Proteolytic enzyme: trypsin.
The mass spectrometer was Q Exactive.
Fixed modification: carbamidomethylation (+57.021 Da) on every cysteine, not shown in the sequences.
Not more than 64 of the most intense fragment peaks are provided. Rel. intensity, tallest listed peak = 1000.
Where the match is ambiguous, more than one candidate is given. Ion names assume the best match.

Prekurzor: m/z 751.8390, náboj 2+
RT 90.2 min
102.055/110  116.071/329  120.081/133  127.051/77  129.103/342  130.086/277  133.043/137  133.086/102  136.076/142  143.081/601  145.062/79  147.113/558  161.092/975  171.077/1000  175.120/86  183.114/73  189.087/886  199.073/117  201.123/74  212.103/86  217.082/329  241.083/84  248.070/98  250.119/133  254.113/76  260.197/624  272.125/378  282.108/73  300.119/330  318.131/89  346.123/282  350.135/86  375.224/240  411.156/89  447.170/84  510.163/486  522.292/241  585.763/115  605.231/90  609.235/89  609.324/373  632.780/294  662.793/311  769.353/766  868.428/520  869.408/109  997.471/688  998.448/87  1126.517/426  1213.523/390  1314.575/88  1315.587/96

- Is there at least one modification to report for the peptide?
  No, none.

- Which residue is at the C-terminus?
  Residue: lysine (K).

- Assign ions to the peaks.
  147.113 [y1 +K] | 260.197 [y2 +L] | 375.224 [y3 +D] | 522.292 [y4 +F] | 609.324 [y5 +S] | 769.353 [y6 +C] | 868.428 [y7 +V] | 997.471 [y8 +E] | 1126.517 [y9 +E] | 1213.523 [y10 +S] | 1314.575 [y11 +T] | 189.087 [b2 +TS] | 129.103 [y1-18] | 130.086 [y1-17] | 171.077 [b2-18] | 272.125 [b3-18] | 161.092 [a2] | 199.073 [int(SE-18)] | 217.082 [int(SE)] | 248.070 [int(CS)] | 300.119 [int(TSE-18)] | 318.131 [int(TSE)] | 346.123 [int(SEE)] | 350.135 [int(SFD)] | 447.170 [int(TSEE)] | 510.163 [int(CSFD)] | 102.055 [Imm-E] | 120.081 [Imm-F] | 133.043 [Imm-C(cam)] | 1315.587 [y11+i]

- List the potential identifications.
  TSTSEEVCSFDLK
Confidence: 99%
Also possible: none